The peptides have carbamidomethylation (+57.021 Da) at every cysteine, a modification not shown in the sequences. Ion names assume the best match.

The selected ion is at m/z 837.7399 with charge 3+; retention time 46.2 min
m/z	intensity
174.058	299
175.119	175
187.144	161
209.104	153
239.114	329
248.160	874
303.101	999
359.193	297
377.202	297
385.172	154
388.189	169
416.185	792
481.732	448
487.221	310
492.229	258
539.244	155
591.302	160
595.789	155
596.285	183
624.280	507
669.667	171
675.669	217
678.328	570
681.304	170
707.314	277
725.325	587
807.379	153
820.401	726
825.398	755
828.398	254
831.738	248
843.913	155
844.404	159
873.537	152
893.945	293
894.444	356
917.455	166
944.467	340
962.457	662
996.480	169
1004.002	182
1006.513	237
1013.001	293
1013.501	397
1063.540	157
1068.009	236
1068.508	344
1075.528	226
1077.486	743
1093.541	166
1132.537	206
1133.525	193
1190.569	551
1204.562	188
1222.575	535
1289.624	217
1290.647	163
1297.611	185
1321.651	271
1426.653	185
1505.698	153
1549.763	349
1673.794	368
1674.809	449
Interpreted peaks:
248.16	y2+
377.20	y3+
492.23	y4+
591.30	y5+
678.33	y6+
825.40	y7+
962.46	y8+
481.73	y8++
1077.49	y9+
539.24	y9++
1190.57	y10+
595.79	y10++
1289.62	y11+
1505.70	y13+
1673.79	y15+
893.95	y16++
944.47	y17++
1013.00	y18++
174.06	b1+
303.10	b2+
416.19	b3+
487.22	b4+
624.28	b5+
725.33	b6+
1006.51	b9+
1093.54	b10+
1222.58	b11+
1321.65	b12+
1549.76	b14+
843.91	b15++
917.46	b16++
1068.01	b19++
1132.54	b20++
359.19	y3-H2O+
807.38	y7-H2O+
828.40	y15-H2O++
1004.00	y18-H2O++
707.31	b6-H2O+
820.40	b7-H2O+
1075.53	b10-H2O+
1204.56	b11-H2O+
388.19	a3+
596.29	a5+
831.74	parent-H2O+++
209.10	int(AH)
239.11	int(HT)
385.17	int(PASE)
894.44	y16++ isotope
1013.50	y18++ isotope
1068.51	b19++ isotope
1674.81	y15+ isotope
Top candidate: [+42.0106]-MELAHTLPASEVLDHFSVDETK
Probability correct: 0.99
Elemental formula: C110H171N27O38S; Share of listed intensity explained: 89%; Bonds covered: 19 of 21; Measured neutral mass: 2510.198 Da

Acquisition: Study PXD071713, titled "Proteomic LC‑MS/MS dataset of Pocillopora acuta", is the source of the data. Species sampled: Pocillopora acuta. Sample conditions: material: whole larvae (pool of 10); time: stage 4 settler. Proteins were digested with trypsin. The instrument in this experiment was Q Exactive HF; ions were fragmented by HCD.